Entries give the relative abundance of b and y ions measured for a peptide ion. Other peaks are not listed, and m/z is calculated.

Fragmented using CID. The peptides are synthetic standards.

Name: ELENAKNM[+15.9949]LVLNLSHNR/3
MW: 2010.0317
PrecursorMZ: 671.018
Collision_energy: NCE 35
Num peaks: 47
213.614 2 y3^2+
243.134 4 b2
257.130 2 y4^2+
289.162 13 y2
313.672 3 y5^2+
343.179 1 b6^2+
370.694 12 y6^2+
372.177 4 b3
400.201 2 b7^2+
426.221 25 y3
427.236 28 y7^2+
473.719 9 b8^2+
476.770 10 y8^2+
486.219 2 b4
513.253 70 y4
530.261 13 b9^2+
533.312 6 y9^2+
557.257 18 b5
579.795 10 b10^2+
606.830 9 y10^2+
626.337 32 y5
636.337 6 b11^2+
663.851 10 y11^2+
685.352 4 b6
693.358 5 b12^2+
727.898 24 y12^2+
740.380 70 y6
749.900 16 b13^2+
763.417 20 y13^2+
793.416 2 b14^2+
799.394 3 b7
820.438 43 y14^2+
853.464 100 y7
861.946 7 b15^2+
884.960 54 y15^2+
918.967 4 b16^2+
941.502 5 y16^2+
946.430 6 b8
952.532 15 y8
1059.514 8 b9
1065.616 2 y9
1158.582 6 b10
1212.652 1 y10
1271.666 3 b11
1326.695 1 y11
1385.709 1 b12
1585.825 1 b14

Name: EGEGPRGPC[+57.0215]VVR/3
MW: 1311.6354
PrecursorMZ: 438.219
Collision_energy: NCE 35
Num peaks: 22
175.119 2 y1
187.071 9 b2
187.132 9 y3^2+
274.187 6 y2
313.648 2 b6^2+
315.673 16 y5^2+
316.114 16 b3
344.184 14 y6^2+
373.135 15 b4
373.256 15 y3
390.685 6 b8^2+
422.235 10 y7^2+
470.701 100 b9^2+
470.761 100 y8^2+
499.272 62 y9^2+
520.235 1 b10^2+
533.286 6 y4
592.304 2 y11^2+
626.289 1 b6
630.339 10 y5
687.361 12 y6
997.536 1 y9

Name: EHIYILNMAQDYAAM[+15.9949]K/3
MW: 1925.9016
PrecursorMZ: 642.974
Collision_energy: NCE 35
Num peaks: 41
183.096 1 y3^2+
267.109 2 b2
272.132 1 b4^2+
294.148 8 y2
300.147 2 y5^2+
357.660 2 y6^2+
365.185 15 y3
380.193 5 b3
385.216 4 b6^2+
421.689 21 y7^2+
436.222 28 y4
442.237 14 b7^2+
457.208 23 y8^2+
507.758 49 b8^2+
522.728 17 y9^2+
543.256 72 b4
543.276 72 b9^2+
579.750 15 y10^2+
599.286 43 y5
607.305 50 b10^2+
636.292 29 y11^2+
656.340 20 b5
664.819 13 b11^2+
692.834 5 y12^2+
714.313 66 y6
746.350 28 b12^2+
769.424 19 b6
781.869 23 b13^2+
817.388 17 b14^2+
842.371 100 y7
883.467 39 b7
890.905 51 b15^2+
899.437 3 y15^2+
913.408 36 y8
1014.508 18 b8
1044.449 8 y9
1085.545 15 b9
1158.492 2 y10
1213.603 1 b10
1328.630 1 b11
1491.694 1 b12

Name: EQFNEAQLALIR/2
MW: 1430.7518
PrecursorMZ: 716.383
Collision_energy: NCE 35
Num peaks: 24
258.108 4 b2
288.203 39 y2
357.237 2 y6^2+
401.287 100 y3
405.177 4 b3
457.277 10 y8^2+
472.324 68 y4
514.298 7 y9^2+
519.220 2 b4
585.408 78 y5
587.833 14 y10^2+
648.262 11 b5
651.862 9 y11^2+
713.467 1 y6
784.504 75 y7
847.358 12 b7
913.547 20 y8
960.442 10 b8
1027.589 27 y9
1031.479 34 b9
1144.563 19 b10
1174.658 24 y10
1257.647 19 b11
1302.716 3 y11

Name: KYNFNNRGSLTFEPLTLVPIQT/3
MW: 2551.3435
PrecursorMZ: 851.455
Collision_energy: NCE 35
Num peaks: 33
248.124 2 y2
292.166 1 b2
361.208 1 y3
458.261 83 y4
469.236 1 b7^2+
541.262 1 b9^2+
557.329 7 y5
597.804 2 b10^2+
648.328 1 b11^2+
667.320 1 b5
670.413 1 y6
721.862 5 b12^2+
771.461 2 y7
781.363 1 b6
786.384 23 b13^2+
891.452 8 b15^2+
941.976 11 b16^2+
981.598 5 y9
998.518 39 b17^2+
1000.544 1 y18^2+
1096.579 5 b19^2+
1110.641 1 y10
1131.100 1 y20^2+
1153.121 100 b20^2+
1212.632 1 y21^2+
1217.150 7 b21^2+
1257.709 1 y11
1295.649 1 b11
1358.757 1 y12
1442.718 1 b12
1471.841 1 y13
1571.760 1 b13
1781.897 1 b15

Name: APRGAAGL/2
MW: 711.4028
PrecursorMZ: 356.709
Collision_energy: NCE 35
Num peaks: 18
132.102 24 y1
169.097 2 b2
189.123 57 y2
191.614 1 b4^2+
227.132 1 b5^2+
260.160 11 y3
262.651 2 b6^2+
291.161 17 b7^2+
321.190 26 y7^2+
325.198 6 b3
331.198 1 y4
382.220 3 b4
388.219 2 y5
453.257 30 b5
524.294 100 b6
544.320 7 y6
581.315 85 b7
641.373 4 y7

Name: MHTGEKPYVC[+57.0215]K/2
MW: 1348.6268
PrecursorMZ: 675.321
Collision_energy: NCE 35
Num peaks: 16
269.107 7 b2
307.143 4 y2
342.660 1 b6^2+
406.212 1 y3
490.747 2 y8^2+
556.218 3 b5
602.268 4 b10^2+
609.800 4 y10^2+
666.328 100 y5
684.313 1 b6
794.423 2 y6
944.429 1 b8
980.487 4 y8
1043.498 6 b9
1081.535 5 y9
1203.529 1 b10

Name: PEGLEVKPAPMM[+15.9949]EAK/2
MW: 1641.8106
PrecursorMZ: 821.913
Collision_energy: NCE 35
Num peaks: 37
284.124 10 b3
347.193 1 y3
377.211 1 b7^2+
397.183 10 y7^2+
397.208 10 b4
425.737 1 b8^2+
461.256 1 b9^2+
494.228 3 y4
509.757 3 y9^2+
526.251 25 b5
559.291 1 y10^2+
575.302 1 b11^2+
623.812 1 y11^2+
625.268 48 y5
625.319 48 b6
648.820 2 b12^2+
680.354 3 y12^2+
708.865 35 y13^2+
713.341 6 b13^2+
722.321 25 y6
748.860 9 b14^2+
753.414 40 b7
773.386 5 y14^2+
793.358 5 y7
850.467 1 b8
890.411 100 y8
921.504 15 b9
1018.506 35 y9
1018.557 35 b10
1117.574 24 y10
1149.597 2 b11
1246.617 9 y11
1296.633 2 b12
1359.701 1 y12
1416.723 1 y13
1425.675 6 b13
1496.712 2 b14

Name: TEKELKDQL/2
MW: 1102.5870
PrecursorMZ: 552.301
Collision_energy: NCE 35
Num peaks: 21
231.098 15 b2
252.145 1 y4^2+
260.160 6 y2
359.193 5 b3
365.211 1 b6^2+
373.208 1 y6^2+
375.187 6 y3
422.724 6 b7^2+
437.256 100 y7^2+
486.753 30 b8^2+
488.235 22 b4
501.777 7 y8^2+
503.282 26 y4
601.319 26 b5
616.366 32 y5
729.414 13 b6
745.409 43 y6
844.441 13 b7
873.504 35 y7
972.500 1 b8
1002.547 1 y8

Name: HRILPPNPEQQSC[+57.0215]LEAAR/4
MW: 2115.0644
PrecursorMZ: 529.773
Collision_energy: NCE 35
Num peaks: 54
159.100 1 y3^2+
174.117 1 b4^3+
175.119 3 y1
204.129 1 b3^2+
223.622 2 y4^2+
238.818 1 b6^3+
246.156 4 y2
260.671 4 b4^2+
276.833 1 b7^3+
280.164 6 y5^2+
294.167 1 b2
309.184 7 b8^3+
309.198 7 b5^2+
317.193 16 y3
352.198 6 b9^3+
357.724 2 b6^2+
360.179 11 y6^2+
394.884 12 b10^3+
403.695 11 y7^2+
407.251 2 b3
414.746 36 b7^2+
437.570 39 b11^3+
446.236 42 y4
463.272 1 b8^2+
466.581 100 b12^3+
519.925 16 b13^3+
520.335 16 b4
527.793 1 b9^2+
557.619 12 b14^3+
559.320 40 y5
591.823 21 b10^2+
596.275 1 y10^2+
600.633 17 b15^3+
624.312 3 b16^3+
644.801 5 y11^2+
647.992 6 b17^3+
655.852 34 b11^2+
660.342 17 y17^3+
699.368 16 b12^2+
714.441 1 b6
719.350 26 y6
750.349 1 y13^2+
779.383 25 b13^2+
806.383 15 y7
828.484 4 b7
835.925 9 b14^2+
855.417 1 y15^2+
900.446 3 b15^2+
911.959 1 y16^2+
925.537 1 b8
934.441 2 y8
935.965 2 b16^2+
990.010 1 y17^2+
1062.500 1 y9

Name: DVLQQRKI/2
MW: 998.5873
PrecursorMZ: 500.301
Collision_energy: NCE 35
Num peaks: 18
215.103 27 b2
260.197 4 y2
272.682 1 y4^2+
328.187 39 b3
336.711 18 y5^2+
370.706 3 b6^2+
393.253 100 y6^2+
416.298 12 y3
434.754 5 b7^2+
442.787 82 y7^2+
456.245 4 b4
544.357 45 y4
584.304 2 b5
672.415 60 y5
740.405 12 b6
785.499 34 y6
868.500 5 b7
884.568 1 y7

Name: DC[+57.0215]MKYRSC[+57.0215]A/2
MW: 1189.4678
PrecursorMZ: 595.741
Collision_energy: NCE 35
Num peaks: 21
247.113 1 y4^2+
250.086 2 y2
268.104 1 b4^2+
276.065 17 b2
337.118 2 y3
392.692 2 y6^2+
407.105 5 b3
427.686 4 b6^2+
458.212 10 y7^2+
471.202 2 b7^2+
493.219 18 y4
535.200 3 b4
538.228 100 y8^2+
551.217 11 b8^2+
656.282 55 y5
698.264 5 b5
784.377 31 y6
854.365 6 b6
915.418 20 y7
941.397 2 b7
1101.427 1 b8

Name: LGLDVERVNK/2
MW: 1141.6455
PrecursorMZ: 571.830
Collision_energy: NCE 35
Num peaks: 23
171.113 3 b2
261.156 12 y2
284.197 8 b3
323.188 1 y5^2+
360.224 7 y3
372.722 15 y6^2+
392.222 1 b7^2+
399.224 42 b4
430.235 30 y7^2+
441.756 1 b8^2+
486.777 78 y8^2+
498.292 11 b5
515.288 100 y9^2+
516.325 44 y4
627.335 18 b6
645.368 58 y5
744.436 63 y6
783.436 16 b7
859.463 50 y7
882.504 34 b8
972.547 7 y8
996.547 37 b9
1029.569 6 y9